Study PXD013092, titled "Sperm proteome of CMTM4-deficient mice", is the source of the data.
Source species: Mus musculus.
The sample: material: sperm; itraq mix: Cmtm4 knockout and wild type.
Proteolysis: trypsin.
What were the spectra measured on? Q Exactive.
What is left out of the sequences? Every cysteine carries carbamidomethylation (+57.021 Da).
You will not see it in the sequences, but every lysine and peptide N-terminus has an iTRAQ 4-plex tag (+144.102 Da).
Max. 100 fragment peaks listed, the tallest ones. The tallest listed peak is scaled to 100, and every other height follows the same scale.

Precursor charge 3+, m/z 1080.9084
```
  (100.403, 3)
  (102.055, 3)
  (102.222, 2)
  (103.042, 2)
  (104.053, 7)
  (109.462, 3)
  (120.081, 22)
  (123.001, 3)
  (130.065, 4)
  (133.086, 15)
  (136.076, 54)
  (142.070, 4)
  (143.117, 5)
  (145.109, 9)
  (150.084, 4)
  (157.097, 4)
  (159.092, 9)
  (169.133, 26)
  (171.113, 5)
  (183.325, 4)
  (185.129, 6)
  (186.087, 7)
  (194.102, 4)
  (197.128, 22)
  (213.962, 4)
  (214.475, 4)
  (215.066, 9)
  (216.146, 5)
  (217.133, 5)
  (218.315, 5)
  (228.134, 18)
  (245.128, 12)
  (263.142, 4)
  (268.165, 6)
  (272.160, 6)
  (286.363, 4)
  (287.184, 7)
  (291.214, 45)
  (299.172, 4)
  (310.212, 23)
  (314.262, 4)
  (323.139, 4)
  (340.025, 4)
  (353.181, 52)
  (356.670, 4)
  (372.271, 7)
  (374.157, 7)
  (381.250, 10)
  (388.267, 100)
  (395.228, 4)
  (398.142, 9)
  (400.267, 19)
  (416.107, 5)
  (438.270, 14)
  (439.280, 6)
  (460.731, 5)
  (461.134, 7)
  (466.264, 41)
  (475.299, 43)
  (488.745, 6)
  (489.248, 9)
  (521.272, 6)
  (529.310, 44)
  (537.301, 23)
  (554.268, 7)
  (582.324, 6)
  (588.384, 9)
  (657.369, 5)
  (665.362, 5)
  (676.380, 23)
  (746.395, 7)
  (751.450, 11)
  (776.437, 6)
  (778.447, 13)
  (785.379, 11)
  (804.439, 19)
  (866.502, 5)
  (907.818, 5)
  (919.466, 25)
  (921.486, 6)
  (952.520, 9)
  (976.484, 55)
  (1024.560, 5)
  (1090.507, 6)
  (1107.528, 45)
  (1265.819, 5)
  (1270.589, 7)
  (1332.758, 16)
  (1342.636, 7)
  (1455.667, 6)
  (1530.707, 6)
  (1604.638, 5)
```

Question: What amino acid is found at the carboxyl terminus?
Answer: K (lysine).

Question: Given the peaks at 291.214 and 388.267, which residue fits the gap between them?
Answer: Subtraction gives 97.053, which matches the residue mass of proline (P) (97.053).

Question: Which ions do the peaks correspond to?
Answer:
291.214: y1
388.267: y2
475.299: y3
588.384: y4
751.450: y5
952.520: y7
1332.758: y11
216.146: b1
287.184: b2
400.267: b3
529.310: b4
676.380: b5
804.439: b6
919.466: b7
976.484: b8
1107.528: b9
1270.589: b10
1455.667: b12
1090.507: b9-NH3
372.271: a3
776.437: a6
143.117: internal LG-CO
169.133: internal PV-CO
171.113: internal LG
185.129: internal AL
186.087: internal AN
197.128: internal PV
228.134: internal NL
268.165: internal GIP
272.160: internal LAS
299.172: internal ANL
310.212: internal IPV
381.250: internal IGIP
582.324: internal PVLASN
102.055: imm. E
104.053: imm. M
120.081: imm. F
136.076: imm. Y
145.109: cleaved tag

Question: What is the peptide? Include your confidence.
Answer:
  AALEFQDGMYANLGIGIPVLASNYISPK, near certain, 99%

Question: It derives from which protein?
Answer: Succinyl-CoA:3-ketoacid coenzyme A transferase 2A, mitochondrial (Oxct2a, Q9JJN4), residues 307 to 334; it is shared, with other genes numbering 1.